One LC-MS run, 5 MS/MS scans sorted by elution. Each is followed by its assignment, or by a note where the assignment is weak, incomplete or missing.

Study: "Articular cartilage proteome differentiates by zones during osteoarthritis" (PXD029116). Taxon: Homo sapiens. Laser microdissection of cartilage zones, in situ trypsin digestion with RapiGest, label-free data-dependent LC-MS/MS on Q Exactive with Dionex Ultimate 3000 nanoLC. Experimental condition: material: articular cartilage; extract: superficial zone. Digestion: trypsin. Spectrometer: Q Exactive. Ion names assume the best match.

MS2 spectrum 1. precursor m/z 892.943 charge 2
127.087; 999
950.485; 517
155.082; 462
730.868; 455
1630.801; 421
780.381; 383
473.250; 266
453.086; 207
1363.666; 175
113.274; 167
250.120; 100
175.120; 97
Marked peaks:
ion	m/z
y1+ +R	175.120
y4+ +P(ox)GQ	473.250
y7+ +P(ox)GH	780.381
y9+ +GL	950.485
y13+	1363.666
y14++ +P	730.868
y16+ +P(ox)G	1630.801
b2+ +GP	155.082
b3-H2O+	250.120
a2+	127.087
Top hit: GPP(ox)GPP(ox)GKDGLP(ox)GHP(ox)GQR
Reliability: 40%

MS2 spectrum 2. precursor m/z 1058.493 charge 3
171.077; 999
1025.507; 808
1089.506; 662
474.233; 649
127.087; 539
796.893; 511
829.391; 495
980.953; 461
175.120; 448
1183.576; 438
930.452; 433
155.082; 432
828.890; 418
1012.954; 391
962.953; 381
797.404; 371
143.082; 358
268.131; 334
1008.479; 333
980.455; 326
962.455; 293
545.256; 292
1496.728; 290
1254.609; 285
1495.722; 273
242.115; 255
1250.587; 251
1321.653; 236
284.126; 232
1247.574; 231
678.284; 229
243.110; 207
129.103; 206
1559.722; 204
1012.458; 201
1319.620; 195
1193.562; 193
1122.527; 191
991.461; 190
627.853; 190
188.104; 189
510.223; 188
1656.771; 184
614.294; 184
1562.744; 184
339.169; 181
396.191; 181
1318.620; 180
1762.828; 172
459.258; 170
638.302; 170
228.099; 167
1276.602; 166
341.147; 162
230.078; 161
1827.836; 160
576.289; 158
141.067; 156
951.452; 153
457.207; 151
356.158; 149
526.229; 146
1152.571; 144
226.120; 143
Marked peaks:
ion	m/z
y1+ +R	175.120
y4+ +P(ox)GE	474.233
y10+	1089.506
y10++	545.256
y12+ +GT	1247.574
y13+ +A	1318.620
y16+ +P(ox)GA	1559.722
y17+ +P	1656.771
y17++	828.890
y20++ +PP(ox)G	962.455
b4+	243.110
b5+ +P(ox)	356.158
b7+ +P(ox)G	526.229
b14+	1122.527
b15+ +A	1193.562
b16+ +G	1250.587
y4-NH3+	457.207
y6-CH4SO+	614.294
y10-CH4SO+	1025.507
y12-CH4SO+	1183.576
y13-CH4SO+	1254.609
y16-CH4SO+	1495.722
y17-CH4SO++	796.893
y20-CH4SO++	930.452
int. AGP	226.120
int. AGP(ox)	242.115
int. P(ox)GP	268.131
int. GP(ox)P(ox)	284.126
int. AGPP(ox)	339.169
int. GP(ox)P(ox)G	341.147
int. P(ox)P(ox)GPE	510.223
y17++ iso1	829.391
y20++ iso1	962.953
y13+ iso1	1319.620
y16-CH4SO+ iso1	1496.728
Top hit: GGAGP(ox)P(ox)GPEGGKGAAGPP(ox)GPP(ox)GAAGTP(ox)GLQGM(ox)P(ox)GER
Reliability: 35%

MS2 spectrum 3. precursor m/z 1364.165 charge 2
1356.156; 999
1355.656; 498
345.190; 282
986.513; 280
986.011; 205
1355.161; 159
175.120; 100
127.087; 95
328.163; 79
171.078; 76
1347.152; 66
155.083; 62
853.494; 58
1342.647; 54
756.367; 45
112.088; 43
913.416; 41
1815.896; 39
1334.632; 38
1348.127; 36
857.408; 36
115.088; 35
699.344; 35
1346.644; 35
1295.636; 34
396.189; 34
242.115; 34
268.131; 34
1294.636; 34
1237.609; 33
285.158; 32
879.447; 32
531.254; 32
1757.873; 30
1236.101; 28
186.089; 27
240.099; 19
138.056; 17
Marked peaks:
ion	m/z
y1+ +R	175.120
y3+ +P(ox)G	345.190
y5+ +GE	531.254
y7+ +PA	699.344
y8+ +G	756.367
y9+ +T	857.408
y13+	1237.609
y14+ +G	1294.636
y19+	1757.873
y19++	879.447
y21++ +RG	986.011
y27++	1236.101
b2+ +QG	186.089
b10+	913.416
b15+	1334.632
y3-NH3+	328.163
b3-NH3+	240.099
parent-H2O++	1355.161
parent-NH3++	1355.656
int. GP-CO	127.087
int. GP	155.083
int. P(ox)G	171.078
int. GAP(ox)	242.115
int. GPP(ox)	268.131
imm. R-NH3	112.088
y21++ iso1	986.513
y14+ iso1	1295.636
parent-NH3++ iso1	1356.156
Top hit: QGAP(ox)GASGDRGPP(ox)GPVGPP(ox)GLTGPAGEP(ox)GR
Reliability: 35%

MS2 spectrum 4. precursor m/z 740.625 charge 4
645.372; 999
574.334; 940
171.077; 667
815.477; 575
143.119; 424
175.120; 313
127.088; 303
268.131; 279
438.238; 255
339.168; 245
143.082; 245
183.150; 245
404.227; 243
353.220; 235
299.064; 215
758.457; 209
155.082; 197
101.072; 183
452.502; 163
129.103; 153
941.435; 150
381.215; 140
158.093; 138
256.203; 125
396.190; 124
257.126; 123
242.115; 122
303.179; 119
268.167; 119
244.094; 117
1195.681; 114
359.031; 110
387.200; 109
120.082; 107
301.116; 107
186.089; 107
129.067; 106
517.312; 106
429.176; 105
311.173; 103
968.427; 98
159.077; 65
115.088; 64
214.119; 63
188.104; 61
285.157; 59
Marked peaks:
ion	m/z
y1+ +R	175.120
y3+ +GA	303.179
y4+ +T	404.227
y5+ +I	517.312
y6+ +G	574.334
y7+ +A	645.372
y8+ +I	758.457
y9+ +G	815.477
y13+	1195.681
b3+ +GDA	244.094
b4+ +G	301.116
b5+ +Q	429.176
y1-NH3+	158.093
y4-NH3+	387.200
int. GP-CO	127.088
int. AG	129.067
int. P(ox)G-CO	143.082
int. GP	155.082
int. TG	159.077
int. P(ox)G	171.077
int. GQ	186.089
int. QP(ox)-CO	214.119
int. QP(ox)	242.115
int. AGQ	257.126
int. GPP(ox)	268.131
int. GPL	268.167
int. PP(ox)GA	339.168
int. P(ox)GPL	381.215
int. QGPP(ox)	396.190
int. P(ox)GPLG	438.238
imm. Q	101.072
Top hit: GDAGQP(ox)GEKGSP(ox)GAQGPP(ox)GAP(ox)GPLGIAGITGAR
Reliability: 30%

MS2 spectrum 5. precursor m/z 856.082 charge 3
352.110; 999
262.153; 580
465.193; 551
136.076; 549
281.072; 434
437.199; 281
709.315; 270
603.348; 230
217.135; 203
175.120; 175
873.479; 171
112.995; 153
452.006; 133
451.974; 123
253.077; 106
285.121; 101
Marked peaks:
ion	m/z
y1+ +R	175.120
y2+ +S	262.153
y5+ +LLD	603.348
y8+ +NGV	873.479
b2+ +C(pyrocam)H	281.072
b3+ +A	352.110
b4+ +L	465.193
b6+ +PF	709.315
a2+	253.077
a4+	437.199
imm. Y	136.076
Top hit: C(pyrocam)HALPFITSGTYTC(cam)TNGVLLDSR
Reliability: 40%